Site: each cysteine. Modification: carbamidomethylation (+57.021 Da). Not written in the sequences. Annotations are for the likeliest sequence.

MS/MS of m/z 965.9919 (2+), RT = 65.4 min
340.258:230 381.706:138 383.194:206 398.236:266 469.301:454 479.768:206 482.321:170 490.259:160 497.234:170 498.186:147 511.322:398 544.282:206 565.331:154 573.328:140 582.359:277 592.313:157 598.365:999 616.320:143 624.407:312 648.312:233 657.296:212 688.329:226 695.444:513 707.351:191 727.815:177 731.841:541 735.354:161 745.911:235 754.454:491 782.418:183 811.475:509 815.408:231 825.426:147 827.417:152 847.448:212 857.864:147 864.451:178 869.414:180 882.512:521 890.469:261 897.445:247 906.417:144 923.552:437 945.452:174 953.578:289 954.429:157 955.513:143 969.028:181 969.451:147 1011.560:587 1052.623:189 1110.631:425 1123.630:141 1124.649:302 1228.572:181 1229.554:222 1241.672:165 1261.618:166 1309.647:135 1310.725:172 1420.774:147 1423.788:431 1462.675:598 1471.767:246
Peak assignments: 869.414 is y7, 1228.572 is y10 +DLM, 1462.675 is y12 +PH, 731.841 is y12++, 340.258 is b3 +LLL, 469.301 is b4 +E
Best candidate: LLLEPHDLMLMDFTSR (confidence 90%)
Modified residues: none | Formula: C86H139N21O25S2 | Intensity explained: 13% | Bond coverage: 4 of 15

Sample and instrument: Sample: Arabidopsis thaliana. Sample details: extract: IgG bead affinity purification, in-gel tryptic digest. Cleaved with trypsin. Spectra from maXis.